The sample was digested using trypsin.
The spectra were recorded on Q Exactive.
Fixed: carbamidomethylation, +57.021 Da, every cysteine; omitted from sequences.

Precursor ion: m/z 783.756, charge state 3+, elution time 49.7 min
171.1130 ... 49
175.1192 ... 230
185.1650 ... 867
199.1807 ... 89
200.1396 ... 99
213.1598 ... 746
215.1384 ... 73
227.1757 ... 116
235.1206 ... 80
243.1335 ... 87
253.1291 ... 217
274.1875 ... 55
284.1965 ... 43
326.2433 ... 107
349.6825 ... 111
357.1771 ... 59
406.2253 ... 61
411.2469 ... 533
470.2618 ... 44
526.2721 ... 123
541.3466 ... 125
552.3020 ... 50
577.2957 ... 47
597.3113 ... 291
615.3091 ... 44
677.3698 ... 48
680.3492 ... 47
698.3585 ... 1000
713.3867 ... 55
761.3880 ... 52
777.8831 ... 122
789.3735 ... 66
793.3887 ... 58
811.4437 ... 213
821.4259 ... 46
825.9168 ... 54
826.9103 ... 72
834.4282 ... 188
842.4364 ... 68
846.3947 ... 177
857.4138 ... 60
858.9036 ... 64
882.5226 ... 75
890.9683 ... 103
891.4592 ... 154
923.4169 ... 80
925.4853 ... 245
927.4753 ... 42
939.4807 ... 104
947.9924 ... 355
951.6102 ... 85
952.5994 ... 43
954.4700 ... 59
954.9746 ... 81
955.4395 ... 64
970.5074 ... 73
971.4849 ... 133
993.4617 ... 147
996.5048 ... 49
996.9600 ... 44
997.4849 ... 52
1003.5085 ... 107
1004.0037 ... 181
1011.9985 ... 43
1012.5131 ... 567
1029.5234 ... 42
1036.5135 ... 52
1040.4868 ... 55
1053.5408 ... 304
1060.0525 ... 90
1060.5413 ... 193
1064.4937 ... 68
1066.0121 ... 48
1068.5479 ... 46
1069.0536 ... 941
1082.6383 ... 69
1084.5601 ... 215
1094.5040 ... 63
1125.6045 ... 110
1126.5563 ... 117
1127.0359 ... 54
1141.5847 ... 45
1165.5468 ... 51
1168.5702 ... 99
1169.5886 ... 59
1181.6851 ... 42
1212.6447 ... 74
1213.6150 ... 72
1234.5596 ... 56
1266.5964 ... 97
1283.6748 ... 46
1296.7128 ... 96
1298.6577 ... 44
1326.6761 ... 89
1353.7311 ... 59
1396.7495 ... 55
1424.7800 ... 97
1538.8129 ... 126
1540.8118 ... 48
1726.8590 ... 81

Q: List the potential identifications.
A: VLLENLLRTEDGANITADHVR
Chance of being right: 0.99

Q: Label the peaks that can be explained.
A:
175.1192,y_1
185.1650,a_2
199.1807,int LL-CO
213.1598,b_2
215.1384,int IT
227.1757,int LL
243.1335,int LE
274.1875,y_2
326.2433,b_3
349.6825,y_6 2+
357.1771,int LEN
406.2253,y_7 2+
411.2469,y_3
470.2618,int LLEN
526.2721,y_4
552.3020,b_5-NH3
597.3113,y_5
677.3698,b_12 2+
680.3492,y_6-H2O
698.3585,y_6
777.8831,y_14 2+
811.4437,y_7
825.9168,y_15-NH3 2+
834.4282,y_15 2+
890.9683,y_16 2+
925.4853,y_8
939.4807,y_17-NH3 2+
947.9924,y_17 2+
1003.5085,y_18-H2O 2+
1004.0037,y_18-NH3 2+
1012.5131,y_18 2+
1029.5234,b_19-H2O 2+
1036.5135,y_10-NH3
1053.5408,y_10
1060.0525,y_19-H2O 2+
1060.5413,y_19-NH3 2+
1069.0536,y_19 2+
1125.6045,y_20 2+
1168.5702,y_11
1181.6851,b_10
1296.7128,b_11
1353.7311,b_12
1424.7800,b_13
1538.8129,b_14

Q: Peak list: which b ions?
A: b2, b3, b10, b11, b12, b13 and b14.

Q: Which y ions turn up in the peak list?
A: y1, y2, y3, y4, y5, y6, y7, y8, y10, y11, y14, y15, y16, y17, y18, y19 and y20.

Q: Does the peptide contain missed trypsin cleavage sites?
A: Missed cleavages: 1; C-terminal to R8.